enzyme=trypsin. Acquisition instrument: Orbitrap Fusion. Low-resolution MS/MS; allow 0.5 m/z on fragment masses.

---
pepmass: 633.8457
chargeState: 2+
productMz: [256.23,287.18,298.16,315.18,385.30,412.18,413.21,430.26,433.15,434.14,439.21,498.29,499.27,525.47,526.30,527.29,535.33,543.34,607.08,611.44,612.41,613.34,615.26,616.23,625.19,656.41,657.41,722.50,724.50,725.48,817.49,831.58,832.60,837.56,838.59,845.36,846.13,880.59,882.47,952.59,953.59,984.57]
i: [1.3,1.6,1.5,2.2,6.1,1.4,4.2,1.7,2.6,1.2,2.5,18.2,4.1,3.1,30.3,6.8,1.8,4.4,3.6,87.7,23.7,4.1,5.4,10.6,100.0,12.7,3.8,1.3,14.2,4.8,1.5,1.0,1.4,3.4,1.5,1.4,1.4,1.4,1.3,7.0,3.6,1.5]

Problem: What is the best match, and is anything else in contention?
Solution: QWDLLPEPIR, probability 99%

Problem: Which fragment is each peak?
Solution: 315.18 is b2 | 385.30 is y3 | 413.21 is b3-NH3 | 526.30 is b4-NH3 | 527.29 is b4-NH3 iso1 | 543.34 is b4 | 611.44 is y5 | 612.41 is y5 iso1 | 625.19 is precursor-H2O++ | 656.41 is b5 | 657.41 is b5 iso1 | 724.50 is y6 | 837.56 is y7 | 838.59 is y7 iso1 | 882.47 is b7 | 952.59 is y8 | 953.59 is y8 iso1